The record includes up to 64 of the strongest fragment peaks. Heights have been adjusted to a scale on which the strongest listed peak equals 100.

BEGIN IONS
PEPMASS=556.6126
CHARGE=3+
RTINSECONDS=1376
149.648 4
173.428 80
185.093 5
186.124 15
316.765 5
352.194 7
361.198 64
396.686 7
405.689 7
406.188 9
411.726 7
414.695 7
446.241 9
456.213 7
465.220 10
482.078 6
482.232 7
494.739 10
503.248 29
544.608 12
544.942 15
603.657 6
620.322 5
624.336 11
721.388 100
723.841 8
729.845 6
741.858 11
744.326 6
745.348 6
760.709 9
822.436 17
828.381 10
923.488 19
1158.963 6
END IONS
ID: GKNENTTTTPGYKEK
Certainty: fairly confident, 90%
Alternatives: none close
Modified residues: none | Calculated monoisotopic mass: 1666.8162 Da | Source protein: ABC transporter permease (WMQ36_17750, A0ABV1D8U9) | Residues: 2-16 | Neutral mass: 1666.816 Da | Order taken from the database: G1-K2, N3-T7, G11-K15
Peak identities:
* 624.336 = y_5
* 721.388 = y_6
* 361.198 = y_6(2+)
* 822.436 = y_7
* 411.726 = y_7(2+)
* 923.488 = y_8
* 741.858 = y_13(2+)
* 186.124 = b_2
* 745.348 = b_7
* 352.194 = y_6-H2O(2+)
* 828.381 = b_8-H2O
* 414.695 = b_8-H2O(2+)
* 465.220 = b_9-H2O(2+)
* 446.241 = internal PGYK

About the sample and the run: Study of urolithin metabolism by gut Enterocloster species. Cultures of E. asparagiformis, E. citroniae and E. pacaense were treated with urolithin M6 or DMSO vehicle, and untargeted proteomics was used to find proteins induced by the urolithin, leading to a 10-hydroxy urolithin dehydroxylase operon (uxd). Conditions of this sample: material: cell lysate; treatment: vehicle (DMSO); time: 4 h. Digested with trypsin. The instrument used was Orbitrap Fusion.